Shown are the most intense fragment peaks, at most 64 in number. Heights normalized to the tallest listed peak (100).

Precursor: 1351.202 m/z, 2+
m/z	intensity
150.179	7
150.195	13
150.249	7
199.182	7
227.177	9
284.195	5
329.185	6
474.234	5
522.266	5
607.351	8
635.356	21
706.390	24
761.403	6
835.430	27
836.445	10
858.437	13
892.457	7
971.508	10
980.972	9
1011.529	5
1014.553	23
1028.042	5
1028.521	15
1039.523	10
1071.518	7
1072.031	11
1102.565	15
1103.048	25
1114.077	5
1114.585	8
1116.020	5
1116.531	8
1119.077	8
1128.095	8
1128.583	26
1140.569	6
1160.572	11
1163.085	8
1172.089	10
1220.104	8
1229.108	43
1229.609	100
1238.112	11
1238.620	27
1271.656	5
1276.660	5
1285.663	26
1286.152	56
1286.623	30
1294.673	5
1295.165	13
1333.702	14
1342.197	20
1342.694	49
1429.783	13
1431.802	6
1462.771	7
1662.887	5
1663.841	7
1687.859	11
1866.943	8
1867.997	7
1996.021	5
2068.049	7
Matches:
- LIGVDHAEGFTVERYPGVNSLSDLI 99%
Molecular formula: C121H189N31O39 | Intensity explained: 68% | Protein: LmbE family protein (Celly_3144, F0RE06) | Protein positions: 214-238 | Measured neutral mass: 2700.389 Da
Annotated peaks:
y23-NH3 2+	1229.609
y24-NH3 2+	1286.152
precursor-NH3 2+	1342.694
b23 2+	1229.108
y23 2+ isotope	1238.620
b8	835.430
b24 2+	1285.663
b7	706.390
y10	1014.553
b6	635.356
precursor-H2O 2+	1342.197
y20 2+	1102.565
y12	1333.702
y24 2+ isotope	1295.165
b15	1687.859
y23 2+	1238.112
y11-NH3	1160.572
b10	1039.523
b2	227.177
b21-H2O 2+	1119.077
y17	1866.943
b22-NH3 2+	1163.085
b23-H2O 2+	1220.104
b21 2+	1128.095
a2	199.182
b20 2+	1071.518
b9	892.457
y13	1462.771
b11	1140.569
y7	761.403
y15	1662.887
b24-H2O 2+	1276.660
b3	284.195
y18	1996.021
a10	1011.529
y24 2+	1294.673

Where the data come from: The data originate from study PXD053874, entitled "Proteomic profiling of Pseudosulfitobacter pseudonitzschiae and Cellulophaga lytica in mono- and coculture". Organisms in this study: Cellulophaga lytica and Pseudosulfitobacter pseudonitzschiae. Conditions of this sample: material: cells from agar colonies; medium: RMAR agar (1.2% agar). Protein digestion was performed with trypsin. The mass spectrometer used was Orbitrap Exploris 480, with HCD as the fragmentation method.